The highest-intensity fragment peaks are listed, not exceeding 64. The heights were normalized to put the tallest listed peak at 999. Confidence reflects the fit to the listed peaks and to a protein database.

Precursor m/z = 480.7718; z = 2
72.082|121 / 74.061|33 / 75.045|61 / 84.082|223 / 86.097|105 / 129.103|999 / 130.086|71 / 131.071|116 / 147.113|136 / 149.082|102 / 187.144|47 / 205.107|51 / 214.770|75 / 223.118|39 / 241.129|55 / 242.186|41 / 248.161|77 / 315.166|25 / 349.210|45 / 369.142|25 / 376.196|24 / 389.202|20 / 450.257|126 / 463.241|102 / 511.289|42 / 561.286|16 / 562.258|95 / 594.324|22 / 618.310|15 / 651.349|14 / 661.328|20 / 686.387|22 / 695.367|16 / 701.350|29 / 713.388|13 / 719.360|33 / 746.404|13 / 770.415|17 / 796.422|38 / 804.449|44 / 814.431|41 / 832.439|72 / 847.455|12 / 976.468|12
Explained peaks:
74.061	a1+
84.082	immonium K-NH3
86.097	immonium L/I
129.103	y1-H2O+
130.086	y1-NH3+
147.113	y1+
187.144	a2+
248.161	y2+
349.210	y3+
450.257	y4+
511.289	b5+
561.286	y5+
594.324	b6-H2O+
618.310	y6+
713.388	b7+
746.404	y7+
796.422	b8-H2O+
814.431	b8+
Candidates:
#1 TLKGE(-h2o)TTTK [very likely]
Mods: dehydration on E5
Protein match: Immunoglobulin G-binding protein G (spg, P06654)
Taxon: Streptococcus sp.
Observed mass: 959.529 Da

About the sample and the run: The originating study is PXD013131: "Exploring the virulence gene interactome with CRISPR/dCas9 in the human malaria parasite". Source species: Plasmodium falciparum 3D7. The sample: strain: 3D7. Protein digestion was performed with trypsin. Run on Q Exactive HF-X, fragmented with HCD.